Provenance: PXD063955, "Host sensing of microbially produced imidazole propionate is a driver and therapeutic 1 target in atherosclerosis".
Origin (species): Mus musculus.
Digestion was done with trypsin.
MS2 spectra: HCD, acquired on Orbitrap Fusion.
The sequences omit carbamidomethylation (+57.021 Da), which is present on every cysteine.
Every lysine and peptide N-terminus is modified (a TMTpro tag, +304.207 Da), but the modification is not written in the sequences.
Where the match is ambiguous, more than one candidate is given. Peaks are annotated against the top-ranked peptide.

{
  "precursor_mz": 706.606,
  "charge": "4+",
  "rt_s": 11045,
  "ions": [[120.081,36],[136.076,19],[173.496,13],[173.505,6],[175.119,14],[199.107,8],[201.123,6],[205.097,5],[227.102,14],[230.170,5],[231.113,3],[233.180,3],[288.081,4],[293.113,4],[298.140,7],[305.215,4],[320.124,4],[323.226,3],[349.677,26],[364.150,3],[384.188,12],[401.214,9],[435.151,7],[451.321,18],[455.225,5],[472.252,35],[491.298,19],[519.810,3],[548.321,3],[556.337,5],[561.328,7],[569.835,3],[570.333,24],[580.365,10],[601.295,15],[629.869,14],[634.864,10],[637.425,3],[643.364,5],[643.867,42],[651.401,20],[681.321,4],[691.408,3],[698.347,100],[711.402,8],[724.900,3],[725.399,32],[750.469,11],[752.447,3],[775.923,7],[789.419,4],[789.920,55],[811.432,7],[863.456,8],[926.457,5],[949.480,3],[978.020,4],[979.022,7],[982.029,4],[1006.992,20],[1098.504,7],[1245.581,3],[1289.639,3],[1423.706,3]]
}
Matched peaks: y1+ 175.12 | y3+ 401.21 | y4+ 472.25 | y5+ 601.30 | y6+ 698.35 | y6++ 349.68 | y7+ 811.43 | y8+ 926.46 | y10+ 1098.50 | y11+ 1245.58 | b3++ 491.30 | b4++ 519.81 | b5++ 570.33 | b6++ 643.87 | b7++ 725.40 | b8++ 789.92 | b9++ 863.46 | b11++ 949.48 | b12++ 1006.99 | y3-NH3+ 384.19 | y4-NH3+ 455.23 | y6-NH3+ 681.32 | b5-H2O++ 561.33 | b6-H2O++ 634.86 | PE-CO internal 199.11 | FG internal 205.10 | PE internal 227.10 | GDD internal 288.08 | YE internal 293.11 | PEA internal 298.14 | FGD internal 320.12 | FGDD internal 435.15 | immonium F 120.08 | immonium Y 136.08 | cleaved tag 305.22
Interpretation: KEDGTFYEFGDDIPEAPER
Estimated probability: 99%
Competing matches: n/a
Chemical formula: C114[13C]14H189N25[15N]4O42
Calculated mass: 2822.3896 Da
Backbone bonds with an ion: 14 of 18
Protein: Asparagine--tRNA ligase, cytoplasmic (Nars1, Q8BP47)
Neutral mass: 2822.395 Da
Residues whose order the peaks leave open: K1-D3, G10-D11, P17-E18